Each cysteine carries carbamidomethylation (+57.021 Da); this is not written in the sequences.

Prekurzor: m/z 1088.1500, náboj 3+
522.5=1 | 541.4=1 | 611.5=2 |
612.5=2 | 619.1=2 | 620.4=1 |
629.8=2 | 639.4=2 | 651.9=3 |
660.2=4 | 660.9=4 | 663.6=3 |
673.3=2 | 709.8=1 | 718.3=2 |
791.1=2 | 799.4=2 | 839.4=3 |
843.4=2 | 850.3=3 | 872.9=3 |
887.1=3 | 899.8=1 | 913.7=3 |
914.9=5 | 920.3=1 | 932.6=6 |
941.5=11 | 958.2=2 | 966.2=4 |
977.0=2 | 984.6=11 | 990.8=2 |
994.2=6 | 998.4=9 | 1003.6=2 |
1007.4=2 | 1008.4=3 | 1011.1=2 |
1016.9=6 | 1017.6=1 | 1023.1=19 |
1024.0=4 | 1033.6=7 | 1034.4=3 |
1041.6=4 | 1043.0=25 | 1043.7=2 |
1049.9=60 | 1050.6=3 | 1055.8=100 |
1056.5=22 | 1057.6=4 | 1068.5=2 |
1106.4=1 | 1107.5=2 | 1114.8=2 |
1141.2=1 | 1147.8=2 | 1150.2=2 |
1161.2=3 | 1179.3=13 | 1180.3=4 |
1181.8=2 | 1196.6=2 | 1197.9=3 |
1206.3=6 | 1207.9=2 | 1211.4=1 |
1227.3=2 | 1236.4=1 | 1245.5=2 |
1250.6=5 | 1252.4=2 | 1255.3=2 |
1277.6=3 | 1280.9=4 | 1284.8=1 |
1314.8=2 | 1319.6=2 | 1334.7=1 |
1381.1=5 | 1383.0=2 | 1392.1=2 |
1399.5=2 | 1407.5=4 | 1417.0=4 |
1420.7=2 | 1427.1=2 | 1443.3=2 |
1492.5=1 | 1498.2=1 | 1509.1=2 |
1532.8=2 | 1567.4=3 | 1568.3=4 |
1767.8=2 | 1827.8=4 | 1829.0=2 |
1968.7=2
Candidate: T[+79.9663]IQRRDSFIGT[+79.9663]PYWMAPEVVMCETSK - 0.50; alternatively T[+79.9663]IQRRDS[+79.9663]FIGTPYWMAPEVVMCETSK - 0.35; alternatively TIQRRDS[+79.9663]FIGT[+79.9663]PYWMAPEVVMCETSK - 0.15
Positional isomers that this scan does not fully resolve.
Peak labels, taking the likeliest candidate:
799.4 → b13-H3PO4^2+
850.3 → b6
941.5 → b14^2+
958.2 → b15-H3PO4^2+
984.6 → y17-H3PO4^2+ or y24-NH3^3+
1055.8 → precursor-H3PO4^3+
1056.5 → a8
1179.3 → y10
1180.3 → y10 13C
1250.6 → y11
1827.8 → y15

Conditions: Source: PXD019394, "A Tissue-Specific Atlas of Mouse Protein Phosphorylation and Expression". Sample from Mus musculus. The sample: run type: fraction series; material: testis; extract: phosphopeptides, SCX-IMAC enrichment; fraction: 7. Protein cleavage by trypsin. Instrument = LTQ Orbitrap; fragmentation = CID. The fragment scans are low resolution (about ±0.5 m/z).